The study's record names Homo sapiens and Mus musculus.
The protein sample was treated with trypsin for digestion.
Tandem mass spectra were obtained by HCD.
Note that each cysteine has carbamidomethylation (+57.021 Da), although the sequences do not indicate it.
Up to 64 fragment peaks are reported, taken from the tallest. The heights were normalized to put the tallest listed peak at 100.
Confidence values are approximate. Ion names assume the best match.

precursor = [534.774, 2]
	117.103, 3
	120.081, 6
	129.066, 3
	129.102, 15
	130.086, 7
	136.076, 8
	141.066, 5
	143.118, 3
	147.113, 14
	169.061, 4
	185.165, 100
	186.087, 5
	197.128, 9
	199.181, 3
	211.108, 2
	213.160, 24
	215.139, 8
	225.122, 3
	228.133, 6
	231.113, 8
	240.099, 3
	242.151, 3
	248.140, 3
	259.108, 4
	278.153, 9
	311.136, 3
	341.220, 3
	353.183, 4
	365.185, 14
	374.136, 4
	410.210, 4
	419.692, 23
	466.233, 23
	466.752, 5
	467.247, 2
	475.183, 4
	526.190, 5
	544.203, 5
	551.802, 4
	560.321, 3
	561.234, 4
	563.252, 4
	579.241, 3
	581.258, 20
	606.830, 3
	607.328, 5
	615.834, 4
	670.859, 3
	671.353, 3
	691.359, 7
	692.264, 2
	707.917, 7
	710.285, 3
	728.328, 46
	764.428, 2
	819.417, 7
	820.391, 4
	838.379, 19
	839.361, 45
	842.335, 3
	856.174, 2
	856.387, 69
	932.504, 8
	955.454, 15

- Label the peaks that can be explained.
  120.081: Imm-F
129.102: y1-H2O
130.086: y1-NH3
147.113: y1
185.165: a2
213.160: b2
228.133: int(VQ)
278.153: y2
341.220: b3
365.185: y3
419.692: y7-H2O²⁺
466.233: y4
563.252: y5-H2O
581.258: y5
728.328: y6
838.379: y7-H2O
839.361: y7-NH3
856.387: y7
955.454: y8

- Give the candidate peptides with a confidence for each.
  LVQFDTSMK
Match probability: 99%

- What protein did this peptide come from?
  Mitochondrial amidoxime reducing component 2 (Mtarc2, Q922Q1, Mus musculus), residues 179 to 187.

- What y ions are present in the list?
  y1, y2, y3, y4, y5, y6, y7 and y8.

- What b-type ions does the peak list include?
  b2 and b3.

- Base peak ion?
  At m/z 185.165 the ion is a2, which denotes the first 2 residues (LV), charge 1+, minus CO.